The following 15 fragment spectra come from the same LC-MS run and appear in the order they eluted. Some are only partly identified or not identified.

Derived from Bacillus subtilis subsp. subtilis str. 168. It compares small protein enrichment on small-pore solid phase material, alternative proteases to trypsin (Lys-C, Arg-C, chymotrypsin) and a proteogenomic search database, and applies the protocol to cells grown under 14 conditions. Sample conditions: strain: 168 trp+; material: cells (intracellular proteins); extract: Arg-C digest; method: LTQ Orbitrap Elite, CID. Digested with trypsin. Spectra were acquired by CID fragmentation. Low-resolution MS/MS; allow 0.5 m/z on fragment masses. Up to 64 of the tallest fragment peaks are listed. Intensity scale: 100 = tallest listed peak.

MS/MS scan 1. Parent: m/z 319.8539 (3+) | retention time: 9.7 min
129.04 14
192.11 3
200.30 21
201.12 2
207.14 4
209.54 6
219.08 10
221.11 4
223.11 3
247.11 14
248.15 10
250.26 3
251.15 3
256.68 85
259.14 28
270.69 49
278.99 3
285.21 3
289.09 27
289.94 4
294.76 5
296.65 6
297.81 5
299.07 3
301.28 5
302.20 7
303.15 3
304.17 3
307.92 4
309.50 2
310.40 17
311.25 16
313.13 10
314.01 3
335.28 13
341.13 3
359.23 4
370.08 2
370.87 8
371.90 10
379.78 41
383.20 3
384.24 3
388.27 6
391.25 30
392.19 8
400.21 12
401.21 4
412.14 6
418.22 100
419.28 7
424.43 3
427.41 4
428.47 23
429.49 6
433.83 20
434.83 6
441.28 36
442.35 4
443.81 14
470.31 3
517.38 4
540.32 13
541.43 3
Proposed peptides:
* AKLGAVQ[+0.9840]NR (90%)
* AKLGAVQN[+0.9840]R (10%)
Same sequence; the site is what is uncertain.
Chemical formula: C40H72N14O13; Calculated monoisotopic mass: 956.5403 Da; Explained intensity: 46%; Bonds covered: 6 of 8; Order taken from the database: G4-A5, N8-R9
Ions assigned for the first candidate: y4++ (259.14); b6++ (270.69); a3 (285.21); y2 (289.09); b3 (313.13); b7++ (335.28); y7++ (379.78); y3-H2O (400.21); y3 (418.22); y3 isotope (419.28); b5 (441.28); b5 isotope (442.35); y8++ (443.81); b6 (540.32); b6 isotope (541.43)

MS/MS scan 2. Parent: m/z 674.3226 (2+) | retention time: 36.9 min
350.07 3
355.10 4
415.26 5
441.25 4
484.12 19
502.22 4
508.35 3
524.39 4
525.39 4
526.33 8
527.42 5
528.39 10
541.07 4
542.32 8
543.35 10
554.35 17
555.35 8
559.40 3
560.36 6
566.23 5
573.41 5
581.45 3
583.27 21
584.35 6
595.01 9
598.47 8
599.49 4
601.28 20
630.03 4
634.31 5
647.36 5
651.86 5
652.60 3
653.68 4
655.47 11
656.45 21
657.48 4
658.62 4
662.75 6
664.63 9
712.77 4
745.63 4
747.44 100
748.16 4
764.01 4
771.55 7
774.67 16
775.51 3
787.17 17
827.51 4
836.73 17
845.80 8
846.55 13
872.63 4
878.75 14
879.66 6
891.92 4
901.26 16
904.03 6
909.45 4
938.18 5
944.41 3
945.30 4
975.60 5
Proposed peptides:
* ENEEVPFNITR (60%)
Ions assigned: b3-H2O (355.10); b4-H2O (484.12); b4 (502.22); b5-H2O (583.27); b5 (601.28); y6 (747.44); y7 (846.55); y8 (975.60)

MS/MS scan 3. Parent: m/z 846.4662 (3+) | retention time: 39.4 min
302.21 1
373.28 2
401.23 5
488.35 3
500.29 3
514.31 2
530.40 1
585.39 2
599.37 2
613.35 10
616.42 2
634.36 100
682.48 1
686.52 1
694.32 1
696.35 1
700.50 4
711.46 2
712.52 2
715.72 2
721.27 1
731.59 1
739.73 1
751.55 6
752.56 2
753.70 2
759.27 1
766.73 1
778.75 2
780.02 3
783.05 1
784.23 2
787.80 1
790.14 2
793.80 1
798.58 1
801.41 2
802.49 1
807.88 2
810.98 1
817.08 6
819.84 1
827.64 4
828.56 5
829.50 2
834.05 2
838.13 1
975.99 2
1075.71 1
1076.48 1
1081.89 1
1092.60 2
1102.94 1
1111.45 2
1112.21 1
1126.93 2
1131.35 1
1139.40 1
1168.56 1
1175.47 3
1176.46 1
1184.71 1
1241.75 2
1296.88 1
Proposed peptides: no reliable match

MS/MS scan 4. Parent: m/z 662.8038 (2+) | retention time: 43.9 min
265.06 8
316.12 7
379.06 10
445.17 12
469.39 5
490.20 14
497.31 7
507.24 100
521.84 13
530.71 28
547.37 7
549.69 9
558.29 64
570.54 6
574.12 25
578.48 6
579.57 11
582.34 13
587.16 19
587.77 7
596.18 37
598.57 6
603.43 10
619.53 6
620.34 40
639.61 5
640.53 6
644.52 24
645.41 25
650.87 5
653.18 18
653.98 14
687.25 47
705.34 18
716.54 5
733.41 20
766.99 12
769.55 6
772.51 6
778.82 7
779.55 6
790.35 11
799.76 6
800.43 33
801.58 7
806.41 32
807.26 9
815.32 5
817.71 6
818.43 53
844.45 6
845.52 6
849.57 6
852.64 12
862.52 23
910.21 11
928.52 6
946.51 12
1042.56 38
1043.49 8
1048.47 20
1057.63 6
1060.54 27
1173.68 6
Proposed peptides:
* EFGEELIKNMD (99%)
Chemical formula: C57H89N13O21S; Calculated monoisotopic mass: 1323.6017 Da; Explained intensity: 49%; Bonds covered: 7 of 10; Order taken from the database: E1-F2, G3-E4, M10-D11
Ions assigned: y2 (265.06); b3-H2O (316.12); y3 (379.06); b4-H2O (445.17); y4-NH3 (490.20); y4 (507.24); y5 (620.34); b6-H2O (687.25); b6 (705.34); y6 (733.41); b7-H2O (800.43); b7-H2O isotope (801.58); b7 (818.43); y7-H2O (844.45); y7 (862.52); b8-H2O (928.52); b8 (946.51); b9-H2O (1042.56); y9 (1048.47); b9 (1060.54); b10-H2O (1173.68)

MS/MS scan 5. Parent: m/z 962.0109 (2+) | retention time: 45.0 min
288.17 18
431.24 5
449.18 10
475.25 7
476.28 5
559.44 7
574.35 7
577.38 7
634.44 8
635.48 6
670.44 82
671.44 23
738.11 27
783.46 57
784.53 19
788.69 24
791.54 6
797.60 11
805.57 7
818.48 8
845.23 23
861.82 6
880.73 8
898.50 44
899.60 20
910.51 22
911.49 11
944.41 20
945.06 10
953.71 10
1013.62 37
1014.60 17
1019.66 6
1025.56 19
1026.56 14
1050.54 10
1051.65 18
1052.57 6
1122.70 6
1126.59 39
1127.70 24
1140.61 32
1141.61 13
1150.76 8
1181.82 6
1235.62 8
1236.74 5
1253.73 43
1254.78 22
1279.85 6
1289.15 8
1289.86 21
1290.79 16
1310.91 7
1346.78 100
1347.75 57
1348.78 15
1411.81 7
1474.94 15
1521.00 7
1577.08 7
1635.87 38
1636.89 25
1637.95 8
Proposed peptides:
* YALTKGYLDDIPVADIR (99%)
Chemical formula: C88H139N21O27; Calculated monoisotopic mass: 1922.0149 Da; Explained intensity: 82%; Bonds covered: 12 of 16; Order taken from the database: Y1-A2, P12-A14, I16-R17
Ions assigned: y2 (288.17); b4-H2O (431.24); b4 (449.18); b5-H2O (559.44); b5 (577.38); b6 (634.44); y6 (670.44); y6 isotope (671.44); y13++ (738.11); y7 (783.46); y7 isotope (784.53); y14++ (788.69); b7 (797.60); b15++ (818.48); y15++ (845.23); y8 (898.50); y8 isotope (899.60); b8 (910.51); b8 isotope (911.49); y9 (1013.62); y9 isotope (1014.60); b9 (1025.56); b9 isotope (1026.56); b10-H2O (1122.70); y10 (1126.59); y10 isotope (1127.70); b10 (1140.61); b10 isotope (1141.61); b11-H2O (1235.62); b11 (1253.73); b11 isotope (1254.78); y11 (1289.86); y11 isotope (1290.79); y12 (1346.78); y12 isotope (1347.75); y13 (1474.94); b14 (1521.00); b15 (1635.87); b15 isotope (1636.89)

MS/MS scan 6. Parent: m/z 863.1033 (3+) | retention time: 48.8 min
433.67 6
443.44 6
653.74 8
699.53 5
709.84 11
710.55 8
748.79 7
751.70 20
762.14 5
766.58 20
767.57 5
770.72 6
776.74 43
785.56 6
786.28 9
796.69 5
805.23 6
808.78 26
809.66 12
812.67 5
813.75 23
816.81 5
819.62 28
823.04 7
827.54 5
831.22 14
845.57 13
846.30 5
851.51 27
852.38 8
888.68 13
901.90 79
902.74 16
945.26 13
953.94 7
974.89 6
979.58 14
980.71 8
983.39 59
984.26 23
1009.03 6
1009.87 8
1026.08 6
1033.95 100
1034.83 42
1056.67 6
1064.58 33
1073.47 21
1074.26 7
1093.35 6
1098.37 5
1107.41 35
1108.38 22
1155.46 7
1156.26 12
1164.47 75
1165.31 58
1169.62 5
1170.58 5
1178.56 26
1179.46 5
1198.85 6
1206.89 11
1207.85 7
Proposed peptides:
* MQNFTYWN[+0.9840]PTKLIFGRGEVER (80%)
* MQNFTYWNPTKLIFGRGEVER as its M+1 isotope (10%)
Either deamidation, or the instrument picked a heavier isotope.
Ions assigned for the first candidate: y13++ (751.70); y19+++ (776.74); y14++ (808.78); y20+++ or b13++ (819.62); y15++ (901.90); y16++ (983.39); y17++ (1033.95); y18++ (1107.41); y19++ (1164.47); b20++ (1206.89)

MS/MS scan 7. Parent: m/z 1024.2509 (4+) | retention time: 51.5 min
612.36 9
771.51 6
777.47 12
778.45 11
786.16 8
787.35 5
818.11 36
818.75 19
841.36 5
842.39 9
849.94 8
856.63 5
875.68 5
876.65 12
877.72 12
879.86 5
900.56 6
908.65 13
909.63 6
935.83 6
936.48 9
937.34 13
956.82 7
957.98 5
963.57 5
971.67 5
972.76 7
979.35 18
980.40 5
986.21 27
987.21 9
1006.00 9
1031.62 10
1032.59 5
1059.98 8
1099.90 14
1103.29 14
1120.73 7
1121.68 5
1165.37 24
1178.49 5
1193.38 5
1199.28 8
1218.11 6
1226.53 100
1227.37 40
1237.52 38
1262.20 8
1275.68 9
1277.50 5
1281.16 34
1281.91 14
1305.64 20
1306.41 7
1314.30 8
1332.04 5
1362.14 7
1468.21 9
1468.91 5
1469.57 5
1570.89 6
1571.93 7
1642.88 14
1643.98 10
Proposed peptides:
* GPVMDTWMIKPDISAPGVN[+0.9840]IVSTIPTHDPDHPYGYGSK (90%)
Chemical formula: C184H277N45O57S2; Calculated monoisotopic mass: 4092.9601 Da; Explained intensity: 58%; Bonds covered: 17 of 37; Order taken from the database: G1-V3, D5-T6, W7-I9, P11-I13, G17-V18, S22-I24, P25-D28, P29-D30, P32-K38
Ions assigned: y7 (771.51); y23+++ (818.11); b8-H2O (900.56); y8 (908.65); y8 isotope (909.63); y17++ (936.48); y28+++ (979.35); y18++ (986.21); b19++ (1006.00); b9 (1031.62); b9 isotope (1032.59); y20++ (1099.90); y10 (1120.73); y10 isotope (1121.68); y32+++ (1165.37); y22++ (1178.49); y23++ (1226.53); y34+++ (1237.52); y24++ (1262.20); y35+++ (1281.16); y25++ (1305.64); y28++ (1468.21); y14 (1570.89); b14 (1571.93); b15 (1642.88); b15 isotope (1643.98)

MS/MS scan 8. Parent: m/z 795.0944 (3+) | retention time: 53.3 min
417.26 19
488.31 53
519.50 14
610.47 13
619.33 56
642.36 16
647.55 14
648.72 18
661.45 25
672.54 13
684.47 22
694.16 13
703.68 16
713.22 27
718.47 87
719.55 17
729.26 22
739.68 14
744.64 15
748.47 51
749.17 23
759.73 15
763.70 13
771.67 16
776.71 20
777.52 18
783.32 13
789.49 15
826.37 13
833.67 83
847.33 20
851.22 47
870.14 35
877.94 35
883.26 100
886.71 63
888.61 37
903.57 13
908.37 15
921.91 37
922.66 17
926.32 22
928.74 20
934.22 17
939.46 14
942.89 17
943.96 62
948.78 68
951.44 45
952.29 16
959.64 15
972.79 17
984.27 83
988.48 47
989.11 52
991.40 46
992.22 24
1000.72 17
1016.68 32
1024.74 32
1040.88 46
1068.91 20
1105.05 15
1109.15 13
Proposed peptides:
* VINAEQAKIAEEAGAVAVMALER (99%)
Chemical formula: C102H175N29O34S; Calculated monoisotopic mass: 2382.2577 Da; Explained intensity: 43%; Bonds covered: 10 of 22; Order taken from the database: V1-A13
Ions assigned: y3 (417.26); y4 (488.31); y5 (619.33); b13++ (684.47); b14++ (713.22); y6 (718.47); y6 isotope (719.55); b15++ (748.47); y7 (789.49); b17++ (833.67); b18++ (883.26); y8 (888.61); b19++ (948.78); y9 (959.64); b20++ (984.27); y10 (1016.68); b21++ (1040.88); b22++ (1105.05)

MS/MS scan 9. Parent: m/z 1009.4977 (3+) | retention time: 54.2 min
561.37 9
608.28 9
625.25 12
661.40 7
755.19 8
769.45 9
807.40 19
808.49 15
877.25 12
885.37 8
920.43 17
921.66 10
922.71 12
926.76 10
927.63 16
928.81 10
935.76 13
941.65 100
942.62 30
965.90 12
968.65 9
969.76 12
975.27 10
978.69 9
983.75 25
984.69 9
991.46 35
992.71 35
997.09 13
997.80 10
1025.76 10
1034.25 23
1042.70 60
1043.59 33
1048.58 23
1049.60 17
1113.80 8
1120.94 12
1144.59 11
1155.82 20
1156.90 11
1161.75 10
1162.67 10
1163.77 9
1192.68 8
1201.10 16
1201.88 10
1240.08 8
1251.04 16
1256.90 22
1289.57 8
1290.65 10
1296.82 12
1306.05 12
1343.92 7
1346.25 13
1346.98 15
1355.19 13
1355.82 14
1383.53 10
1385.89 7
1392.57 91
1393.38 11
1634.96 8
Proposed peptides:
* QN[+0.9840]PGEVC[+57.0215]PAKWEEGGETLTPSLDLVGKI as its M+1 isotope (60%)
* Q[+0.9840]NPGEVC[+57.0215]PAKWEEGGETLTPSLDLVGKI as its M+1 isotope (15%)
Ions assigned for the first candidate: b6-H2O (608.28); b7-NH3 (769.45); b16++ (885.37); y9 (941.65); y9 isotope (942.62); b18-H2O++ (983.75); b18++ (992.71); y10-NH3 (1025.76); b19-H2O++ (1034.25); y10 (1042.70); y10 isotope (1043.59); y21++ (1120.94); y11 (1155.82); y11 isotope (1156.90); y22++ (1201.10); b23-H2O++ (1240.08); y12 (1256.90); b24-H2O++ (1296.82); b25-H2O++ (1346.25); b25++ (1355.19); y13 (1385.89)

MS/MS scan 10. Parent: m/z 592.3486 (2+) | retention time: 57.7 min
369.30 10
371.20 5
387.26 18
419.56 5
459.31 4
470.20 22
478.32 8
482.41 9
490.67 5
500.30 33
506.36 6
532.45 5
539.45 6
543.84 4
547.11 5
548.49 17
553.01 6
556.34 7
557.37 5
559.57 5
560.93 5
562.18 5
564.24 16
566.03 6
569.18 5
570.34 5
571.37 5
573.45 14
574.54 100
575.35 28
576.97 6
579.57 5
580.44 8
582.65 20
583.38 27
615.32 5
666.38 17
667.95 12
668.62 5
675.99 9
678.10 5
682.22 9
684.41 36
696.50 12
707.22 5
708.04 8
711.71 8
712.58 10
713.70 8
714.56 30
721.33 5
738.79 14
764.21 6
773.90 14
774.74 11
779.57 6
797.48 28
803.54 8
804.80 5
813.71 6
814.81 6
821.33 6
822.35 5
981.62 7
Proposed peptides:
* AIADVTIIPIGT (85%)
Chemical formula: C54H94N12O17; Calculated monoisotopic mass: 1182.6860 Da; Explained intensity: 32%; Bonds covered: 4 of 11; Order taken from the database: A1-D4, T6-I7, P9-T12
Ions assigned: y4-H2O (369.30); b4 (371.20); y4 (387.26); b5 (470.20); y5 (500.30); parent-H2O++ (583.38); b7-H2O (666.38); b7 (684.41); y7 (714.56); b8-H2O (779.57); b8 (797.48); y10-H2O (981.62)

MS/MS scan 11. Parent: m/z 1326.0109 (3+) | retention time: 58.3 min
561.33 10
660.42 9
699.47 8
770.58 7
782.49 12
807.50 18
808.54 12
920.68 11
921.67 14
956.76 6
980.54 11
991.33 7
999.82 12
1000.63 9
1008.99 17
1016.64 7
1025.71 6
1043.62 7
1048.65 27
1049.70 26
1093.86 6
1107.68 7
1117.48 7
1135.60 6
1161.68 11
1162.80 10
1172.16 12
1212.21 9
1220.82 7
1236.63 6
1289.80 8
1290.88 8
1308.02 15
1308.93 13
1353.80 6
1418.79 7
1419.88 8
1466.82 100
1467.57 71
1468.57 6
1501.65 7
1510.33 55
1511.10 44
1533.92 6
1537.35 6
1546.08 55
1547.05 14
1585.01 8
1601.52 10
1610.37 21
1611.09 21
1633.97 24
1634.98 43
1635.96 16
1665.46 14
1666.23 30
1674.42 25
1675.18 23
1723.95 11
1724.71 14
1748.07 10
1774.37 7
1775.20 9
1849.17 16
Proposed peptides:
* GQELTVQEASPESFEGVN[+0.9840]IALFSAGGSVSQALAPEAVKR as its M+1 isotope (70%)
* GQELTVQEASPESFEGVNIALFSAGGSVSQ[+0.9840]ALAPEAVKR as its M+1 isotope (20%)
Ions assigned for the first candidate: y6 (699.47); y7 (770.58); b19++ (1008.99); b10 (1043.62); y24++ (1172.16); y25++ (1236.63); y27++ (1353.80); y29++ (1466.82); y30++ (1510.33); y31++ (1546.08); y32-H2O++ (1601.52); y32++ (1610.37); y33-H2O++ (1665.46); y33++ (1674.42); y34++ (1723.95); y35++ (1774.37)

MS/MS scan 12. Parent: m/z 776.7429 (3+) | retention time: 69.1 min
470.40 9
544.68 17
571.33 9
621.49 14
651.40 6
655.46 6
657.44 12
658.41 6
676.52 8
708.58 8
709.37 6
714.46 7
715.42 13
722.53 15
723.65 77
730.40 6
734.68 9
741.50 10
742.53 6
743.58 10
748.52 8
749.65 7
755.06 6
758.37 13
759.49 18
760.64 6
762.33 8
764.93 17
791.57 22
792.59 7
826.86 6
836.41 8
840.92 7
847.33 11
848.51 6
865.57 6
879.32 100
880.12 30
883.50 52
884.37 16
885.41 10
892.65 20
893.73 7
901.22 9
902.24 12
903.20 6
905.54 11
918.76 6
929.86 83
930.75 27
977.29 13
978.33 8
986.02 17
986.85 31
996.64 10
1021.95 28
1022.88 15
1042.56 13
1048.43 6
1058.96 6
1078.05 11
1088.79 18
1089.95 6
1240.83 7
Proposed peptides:
* MADPELLILDEPVTGLDFIAR (90%)
Chemical formula: C105H170N24O33S; Calculated monoisotopic mass: 2327.2083 Da; Explained intensity: 29%; Bonds covered: 8 of 20; Order taken from the database: M1-L6, D10-E11, P12-V13, D17-R21
Ions assigned: y5 (621.49); b6 (657.44); b6 isotope (658.41); y13++ (723.65); y6 (734.68); y7 (791.57); y7 isotope (792.59); b8-H2O (865.57); b8 (883.50); b8 isotope (884.37); y8 (892.65); y8 isotope (893.73); b9 (996.64); y10 (1088.79); y10 isotope (1089.95); b11 (1240.83)

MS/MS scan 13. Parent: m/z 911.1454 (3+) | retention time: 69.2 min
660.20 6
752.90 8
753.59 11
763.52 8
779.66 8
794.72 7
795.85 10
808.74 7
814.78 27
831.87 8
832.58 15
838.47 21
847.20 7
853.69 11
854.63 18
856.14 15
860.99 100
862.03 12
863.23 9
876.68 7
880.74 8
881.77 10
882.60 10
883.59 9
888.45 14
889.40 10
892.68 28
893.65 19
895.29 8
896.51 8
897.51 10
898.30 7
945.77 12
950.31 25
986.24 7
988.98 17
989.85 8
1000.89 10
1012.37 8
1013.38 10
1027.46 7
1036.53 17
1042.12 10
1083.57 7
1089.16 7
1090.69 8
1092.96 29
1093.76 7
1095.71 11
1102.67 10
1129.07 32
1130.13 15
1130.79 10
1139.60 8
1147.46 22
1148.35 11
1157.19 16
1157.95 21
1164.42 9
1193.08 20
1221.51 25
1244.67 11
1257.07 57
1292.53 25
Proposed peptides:
* VDASVDTQLMQLKDKLLTALEAGAAE as its M+1 isotope (35%)
* VDASVDTQLMQ[+0.9840]LKDKLLTALEAGAAE (25%)
* VDASVDTQ[+0.9840]LMQLKDKLLTALEAGAAE (20%)
Either deamidation, or the instrument picked a heavier isotope.
Ions assigned for the first candidate: b17++ (950.31); b18++ (1000.89); b20-H2O++ (1083.57); b20++ (1092.96); b21++ (1157.19); b23++ (1221.51); b24++ (1257.07); b25++ (1292.53)

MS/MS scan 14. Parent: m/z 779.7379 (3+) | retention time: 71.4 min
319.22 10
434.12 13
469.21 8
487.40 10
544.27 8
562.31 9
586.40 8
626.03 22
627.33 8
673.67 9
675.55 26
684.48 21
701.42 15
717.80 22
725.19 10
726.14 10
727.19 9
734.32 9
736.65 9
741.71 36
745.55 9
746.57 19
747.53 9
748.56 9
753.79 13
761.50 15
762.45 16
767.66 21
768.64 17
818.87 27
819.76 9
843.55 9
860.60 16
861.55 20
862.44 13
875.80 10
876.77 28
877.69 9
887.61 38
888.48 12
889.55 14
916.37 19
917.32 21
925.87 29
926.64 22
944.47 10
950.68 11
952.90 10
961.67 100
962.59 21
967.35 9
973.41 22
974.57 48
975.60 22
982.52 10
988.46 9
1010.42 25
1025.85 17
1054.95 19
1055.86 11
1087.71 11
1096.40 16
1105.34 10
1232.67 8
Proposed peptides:
* DATKAVDSVFDTILDALKN[+0.9840]GDK (95%)
Chemical formula: C101H165N25O38; Calculated monoisotopic mass: 2336.1747 Da; Explained intensity: 51%; Bonds covered: 15 of 21; Order taken from the database: A2-T3, S8-V9, F10-T12, K18-N19, G20-D21
Ions assigned: y3 (319.22); b5 (487.40); y5 (562.31); b12++ (626.03); y6 (675.55); b7-NH3 or y19+++ (684.48); b7 (701.42); y21+++ (741.71); y7 (746.57); y7 isotope (747.53); y8-H2O (843.55); y8 (861.55); y8 isotope (862.44); y16++ (876.77); b9 (887.61); b9 isotope (888.48); b18++ or y18-H2O++ (952.90); y18++ (961.67); y9 (974.57); y9 isotope (975.60); b19++ (1010.42); y19++ (1025.85); y10 (1087.71); b21++ (1096.40); b12-H2O (1232.67)

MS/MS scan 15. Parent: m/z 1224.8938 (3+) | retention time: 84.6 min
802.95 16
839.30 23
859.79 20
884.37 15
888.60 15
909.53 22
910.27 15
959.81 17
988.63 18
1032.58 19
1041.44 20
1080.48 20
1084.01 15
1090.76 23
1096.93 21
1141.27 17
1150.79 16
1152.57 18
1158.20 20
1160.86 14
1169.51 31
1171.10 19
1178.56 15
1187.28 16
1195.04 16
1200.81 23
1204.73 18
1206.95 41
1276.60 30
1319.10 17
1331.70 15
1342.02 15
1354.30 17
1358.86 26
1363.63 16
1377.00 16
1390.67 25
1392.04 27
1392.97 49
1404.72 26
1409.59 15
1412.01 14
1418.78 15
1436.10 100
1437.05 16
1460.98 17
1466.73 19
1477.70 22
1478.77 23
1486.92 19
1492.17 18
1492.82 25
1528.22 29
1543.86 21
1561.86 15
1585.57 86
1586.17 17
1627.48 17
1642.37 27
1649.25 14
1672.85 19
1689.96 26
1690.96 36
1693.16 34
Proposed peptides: not identified